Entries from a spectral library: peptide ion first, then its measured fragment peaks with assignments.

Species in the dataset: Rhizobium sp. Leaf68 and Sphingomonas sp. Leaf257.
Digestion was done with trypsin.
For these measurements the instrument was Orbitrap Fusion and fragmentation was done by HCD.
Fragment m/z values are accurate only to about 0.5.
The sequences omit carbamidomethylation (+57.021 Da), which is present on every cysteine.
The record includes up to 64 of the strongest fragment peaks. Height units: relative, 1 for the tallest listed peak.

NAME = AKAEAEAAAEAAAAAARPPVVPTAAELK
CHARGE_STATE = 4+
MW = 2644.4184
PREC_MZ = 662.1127
# Peak m/z, Relative intensity, assignment
115.09, 0.10, 
129.14, 0.25, y1-H2O
143.10, 0.12, 
147.14, 0.10, y1
173.08, 0.12, 
197.23, 0.08, 
201.09, 0.21, 
215.17, 0.19, 
225.09, 0.08, 
243.06, 0.08, 
260.20, 0.17, y2
272.10, 0.15, 
340.17, 0.09, 
343.20, 0.09, 
365.31, 0.17, y7 2+
371.43, 0.12, 
409.26, 0.16, 
414.38, 0.12, 
436.20, 0.08, 
441.23, 0.13, 
470.31, 0.08, 
471.57, 0.25, 
472.22, 0.15, 
485.26, 0.09, 
507.44, 0.35, b11 2+
524.25, 0.30, 
525.23, 0.09, 
538.31, 0.12, 
542.58, 0.14, 
543.29, 0.15, 
556.21, 0.18, 
561.62, 0.14, 
578.47, 0.08, b13 2+
604.88, 0.11, b14-H2O 2+
637.35, 0.33, 
639.54, 0.09, y12 2+
653.41, 0.09, 
671.35, 0.17, b7
675.13, 0.36, y13 2+
710.67, 0.94, y14 2+
711.51, 0.11, 
729.41, 0.30, y7
742.49, 0.21, b8
743.33, 0.08, b8 13C
745.95, 0.72, y15 2+
746.56, 0.75, 
750.42, 0.20, 
762.59, 0.11, 
781.73, 1.00, y16 2+
782.60, 0.20, 
813.39, 0.23, b9
814.39, 0.11, b9 13C
817.34, 0.66, y17 2+
833.52, 0.10, 
852.63, 0.21, y18 2+
865.44, 0.18, 
884.48, 0.08, 
904.56, 0.08, 
917.24, 0.09, y19 2+
942.50, 0.17, b10
943.50, 0.09, b10 13C
966.50, 0.09, 
1013.52, 0.11, b11
1081.47, 0.13, 
END
Reliability: firm

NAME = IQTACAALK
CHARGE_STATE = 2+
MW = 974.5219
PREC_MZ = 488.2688
# Peak m/z, Relative intensity, assignment
129.13, 0.06, y1-H2O
130.12, 0.05, 
131.11, 0.34, 
133.07, 0.03, 
136.07, 0.02, 
147.10, 0.11, y1
197.12, 0.02, 
208.11, 0.07, 
213.11, 0.03, 
214.25, 0.03, a2
225.17, 0.21, b2-NH3
230.08, 0.02, 
232.08, 0.02, 
242.14, 0.33, b2
260.16, 0.11, y2
281.75, 0.02, 
303.11, 0.08, 
313.14, 0.02, 
315.15, 0.02, a3
331.30, 0.12, y3
343.25, 0.04, b3
358.62, 0.02, 
374.12, 0.03, 
386.10, 0.04, 
402.28, 0.15, y4
404.21, 0.04, 
413.92, 0.19, 
414.85, 0.02, 
416.15, 0.03, 
422.78, 0.41, y8-H2O 2+
424.28, 0.04, 
429.25, 0.02, 
431.79, 0.03, 
444.18, 0.03, 
447.21, 0.03, 
457.20, 0.13, 
462.35, 0.06, 
470.69, 0.12, 
475.22, 0.10, 
479.40, 0.06, 
497.20, 0.03, 
515.25, 0.03, 
543.24, 0.02, 
560.27, 0.02, 
562.34, 0.17, y5
563.34, 0.02, y5 13C
568.26, 0.03, 
570.28, 0.07, 
585.29, 0.03, 
586.18, 0.04, 
588.28, 0.04, 
633.38, 0.24, y6
634.38, 0.03, y6 13C
659.01, 0.05, 
681.31, 0.02, 
698.32, 0.03, b7-H2O
716.44, 0.04, 
734.42, 1.00, y7
735.42, 0.13, y7 13C
827.45, 0.06, 
844.36, 0.05, y8-H2O
845.43, 0.20, y8-NH3
846.39, 0.03, y8-NH3 13C
862.42, 0.08, y8
END
Reliability: firm

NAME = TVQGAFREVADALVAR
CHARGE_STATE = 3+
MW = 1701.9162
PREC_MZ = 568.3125
# Peak m/z, Relative intensity, assignment
115.14, 0.08, 
120.12, 0.04, imm(F)
129.12, 0.09, 
136.12, 0.02, 
143.06, 0.11, 
157.09, 0.02, 
159.00, 0.03, 
173.15, 0.45, a2
174.11, 0.03, 
175.14, 0.08, y1
185.14, 0.02, 
201.14, 0.10, b2
229.15, 0.02, 
233.18, 0.04, 
246.23, 0.03, y2
256.26, 0.03, 
261.09, 0.03, 
304.15, 0.03, 
345.27, 0.05, y3
359.15, 0.02, 
426.16, 0.03, 
433.19, 0.02, 
434.25, 0.02, 
435.31, 0.08, 
440.50, 0.18, 
448.25, 0.02, 
458.27, 0.04, y4
478.87, 0.03, 
495.78, 0.26, y14-H2O 3+
497.25, 0.02, 
513.37, 0.02, 
514.36, 0.03, 
523.31, 0.03, 
529.38, 0.14, y5
530.35, 0.02, 
550.15, 0.03, 
561.60, 0.02, 
602.00, 0.02, 
619.32, 0.08, 
620.30, 0.04, 
624.01, 0.03, 
644.41, 0.05, y6
645.40, 0.02, y6 13C
659.29, 0.03, 
660.05, 0.03, 
672.33, 0.02, 
679.47, 0.02, 
688.04, 0.52, y13 2+
689.26, 0.02, 
715.46, 0.07, y7
734.65, 0.02, 
743.26, 0.19, 
744.01, 0.10, 
752.05, 1.00, y14 2+
752.99, 0.07, 
782.38, 0.05, 
783.38, 0.03, 
801.58, 0.02, y15 2+
814.52, 0.02, y8
815.44, 0.02, 
879.43, 0.11, 
880.43, 0.14, 
881.29, 0.02, 
974.51, 0.05, 
END
Reliability: firm